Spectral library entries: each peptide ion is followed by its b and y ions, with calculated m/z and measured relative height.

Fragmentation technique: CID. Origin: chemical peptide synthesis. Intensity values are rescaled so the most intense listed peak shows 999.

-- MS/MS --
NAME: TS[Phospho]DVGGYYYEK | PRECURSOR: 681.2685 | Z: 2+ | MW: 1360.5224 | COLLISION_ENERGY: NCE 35
(269.05;20) b2,(276.16;50) y2,(384.08;50) b3,(439.22;160) y3,(440.20;50) y7 2+
(483.15;300) b4,(540.17;50) b5,(597.19;40) b6,(602.28;330) y4,(630.74;20) y10 2+
(760.25;20) b7,(765.35;110) y5,(822.37;220) y6,(879.39;999) y7,(978.46;170) y8
(1093.48;90) y9,(1215.42;40) b10

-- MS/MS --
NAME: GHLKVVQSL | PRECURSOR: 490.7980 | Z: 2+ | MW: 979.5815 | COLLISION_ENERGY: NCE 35
(195.09;160) b2,(219.13;150) y2,(308.17;130) b3,(317.71;10) b6 2+,(347.19;70) y3
(381.73;120) b7 2+,(393.76;90) y7 2+,(425.25;320) b8 2+,(436.27;40) b4,(446.26;70) y4
(462.29;999) y8 2+,(535.34;70) b5,(545.33;20) y5,(634.40;140) b6,(673.42;160) y6
(762.46;270) b7,(786.51;250) y7,(849.49;40) b8

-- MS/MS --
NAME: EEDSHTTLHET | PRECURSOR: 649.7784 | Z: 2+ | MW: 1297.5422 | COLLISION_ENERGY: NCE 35
(249.11;50) y2,(259.09;10) b2,(350.13;10) b6 2+,(374.12;10) b3,(386.17;160) y3
(419.71;40) y7 2+,(461.15;40) b4,(463.22;70) y8 2+,(499.25;80) y4,(520.74;170) y9 2+
(525.73;300) b9 2+,(585.26;70) y10 2+,(590.25;999) b10 2+,(598.21;110) b5,(600.30;220) y5
(699.26;70) b6,(701.35;150) y6,(800.31;40) b7,(838.41;90) y7,(913.39;140) b8
(925.44;70) y8,(1040.46;50) y9,(1050.45;130) b9

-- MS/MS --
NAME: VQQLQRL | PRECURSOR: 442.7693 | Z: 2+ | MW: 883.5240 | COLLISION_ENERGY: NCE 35
(228.13;430) b2,(288.20;180) y2,(329.21;30) y5 2+,(356.19;140) b3,(377.22;460) b6 2+
(393.24;120) y6 2+,(416.26;170) y3,(469.28;90) b4,(529.35;230) y4,(597.34;80) b5
(657.40;999) y5

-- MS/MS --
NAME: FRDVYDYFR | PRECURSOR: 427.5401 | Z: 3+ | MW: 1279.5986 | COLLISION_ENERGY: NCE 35
(175.12;30) y1,(243.13;170) y3 2+,(259.64;60) b4 2+,(300.64;280) y4 2+,(304.18;20) b2
(322.19;400) y2,(341.17;480) b5 2+,(382.17;270) y5 2+,(398.68;999) b6 2+,(419.20;50) b3
(480.22;180) b7 2+,(485.25;579) y3,(518.27;460) b4,(600.28;869) y4,(681.34;190) b5
(763.34;60) y5,(796.36;130) b6

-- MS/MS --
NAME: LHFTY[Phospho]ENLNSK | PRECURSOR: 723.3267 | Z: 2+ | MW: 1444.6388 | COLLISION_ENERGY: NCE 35
(234.14;100) y2,(251.15;370) b2,(348.19;40) y3,(398.22;220) b3,(461.27;30) y4
(499.27;20) b4,(524.72;10) y8 2+,(549.74;10) b8 2+,(575.31;60) y5,(598.26;30) y9 2+
(650.27;20) b10 2+,(666.78;280) y10 2+,(704.36;50) y6,(742.30;20) b5,(871.34;60) b6
(947.39;100) y7,(985.38;30) b7,(1048.43;360) y8,(1098.47;90) b8,(1195.50;999) y9
(1212.51;80) b9,(1299.54;30) b10

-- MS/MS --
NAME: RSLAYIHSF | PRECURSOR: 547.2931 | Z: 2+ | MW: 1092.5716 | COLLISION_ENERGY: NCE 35
(166.09;20) y1,(253.12;80) y2,(390.18;160) y3,(421.24;869) b7 2+,(428.26;30) b4
(464.75;999) b8 2+,(503.26;40) y4,(591.32;130) b5,(666.32;20) y5,(704.41;829) b6
(841.47;170) b7

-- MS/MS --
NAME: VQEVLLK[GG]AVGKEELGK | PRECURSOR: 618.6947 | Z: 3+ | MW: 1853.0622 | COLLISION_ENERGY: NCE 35
(228.13;40) b2,(357.18;30) b3,(465.77;10) y9 2+,(569.33;10) b5,(575.30;20) y5
(586.84;40) y10 2+,(643.38;30) y11 2+,(699.92;110) y12 2+,(749.45;180) y13 2+,(760.42;20) y7
(813.97;999) y14 2+,(878.00;80) y15 2+

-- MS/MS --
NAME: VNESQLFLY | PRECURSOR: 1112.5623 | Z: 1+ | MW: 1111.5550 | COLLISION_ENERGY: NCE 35
(555.32;30) y4,(558.25;50) b5,(671.34;200) b6,(683.38;30) y5,(770.41;20) y6
(818.40;509) b7,(899.45;10) y7,(931.49;999) b8

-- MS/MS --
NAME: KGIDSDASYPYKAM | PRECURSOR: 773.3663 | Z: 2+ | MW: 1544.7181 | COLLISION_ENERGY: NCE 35
(299.21;20) b3,(349.19;80) y3,(414.23;120) b4,(501.27;10) b5,(512.25;20) y4
(517.74;20) b10 2+,(599.27;20) b11 2+,(609.31;370) y5,(616.29;170) b6,(624.27;40) y11 2+
(663.32;80) b12 2+,(680.81;20) y12 2+,(687.33;60) b7,(698.84;999) b13 2+,(709.32;90) y13 2+
(859.40;30) y7,(930.44;140) y8,(937.43;959) b9,(1034.48;40) b10,(1045.47;20) y9
(1132.50;170) y10,(1197.54;559) b11,(1247.52;40) y11,(1325.64;70) b12,(1360.61;10) y12
(1417.63;110) y13

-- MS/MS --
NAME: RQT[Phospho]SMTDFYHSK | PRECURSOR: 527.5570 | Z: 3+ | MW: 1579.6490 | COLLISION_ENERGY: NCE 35
(186.11;357) y3 2+,(234.14;357) y2,(267.64;321) y4 2+,(285.17;892) b2,(341.17;713) y5 2+
(342.63;250) b5 2+,(371.20;535) y3,(393.15;500) b6 2+,(398.68;642) y6 2+,(449.21;963) y7 2+
(466.18;392) b3,(514.73;214) y8 2+,(534.27;500) y4,(553.21;464) b4,(558.24;713) y9 2+
(605.73;178) b9 2+,(648.75;36) y10 2+,(674.26;963) b10 2+,(681.34;892) y5,(684.25;856) b5
(712.78;36) y11 2+,(717.78;321) b11 2+,(785.30;71) b6,(796.36;999) y6,(897.41;535) y7
(900.33;428) b7,(1047.40;71) b8,(1210.46;71) b9